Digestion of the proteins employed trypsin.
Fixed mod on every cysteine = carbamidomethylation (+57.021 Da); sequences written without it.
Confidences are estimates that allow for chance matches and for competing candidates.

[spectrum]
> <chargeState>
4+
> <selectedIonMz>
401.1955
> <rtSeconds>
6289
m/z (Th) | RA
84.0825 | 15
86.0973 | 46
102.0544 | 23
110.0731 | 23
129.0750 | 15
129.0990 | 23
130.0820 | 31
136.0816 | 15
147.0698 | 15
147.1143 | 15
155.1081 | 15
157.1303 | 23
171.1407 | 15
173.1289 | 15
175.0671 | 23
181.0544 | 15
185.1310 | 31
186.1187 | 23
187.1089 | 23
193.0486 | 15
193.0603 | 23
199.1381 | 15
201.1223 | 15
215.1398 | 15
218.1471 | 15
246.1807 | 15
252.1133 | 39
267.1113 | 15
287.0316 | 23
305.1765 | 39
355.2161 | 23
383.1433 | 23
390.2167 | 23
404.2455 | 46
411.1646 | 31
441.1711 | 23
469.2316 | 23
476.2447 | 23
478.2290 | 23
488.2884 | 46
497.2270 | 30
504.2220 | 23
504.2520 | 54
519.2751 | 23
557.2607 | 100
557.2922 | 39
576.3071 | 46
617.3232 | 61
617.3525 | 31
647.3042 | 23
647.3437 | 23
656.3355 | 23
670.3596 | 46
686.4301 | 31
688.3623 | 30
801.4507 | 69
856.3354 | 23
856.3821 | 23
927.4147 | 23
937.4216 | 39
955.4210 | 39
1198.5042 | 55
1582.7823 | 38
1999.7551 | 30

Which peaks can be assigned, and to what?
y1 147.1143; y2 218.1471; y3 305.1765; y4 404.2455; y5 519.2751; y6 576.3071; y7 647.3437; b2 252.1133; b3 383.1433; b7 856.3821; b8 955.4210; b8++ 478.2290; b11 1198.5042; y1-H2O 129.0990; y1-NH3 130.0820; y2-NH3 201.1223; b8-H2O 937.4216; b8-H2O++ 469.2316; immonium K-NH3 84.0825; immonium E 102.0544; immonium H 110.0731

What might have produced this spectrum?
HNMDKETVAGDVSAK [confident]

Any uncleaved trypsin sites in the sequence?
1: after K5.

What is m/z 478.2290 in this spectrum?
Ion b8++ is the peak at m/z 478.2290: the first 8 residues (HNMDKETV), charge 2+.

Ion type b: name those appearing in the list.
b2, b3, b7, b8 and b11.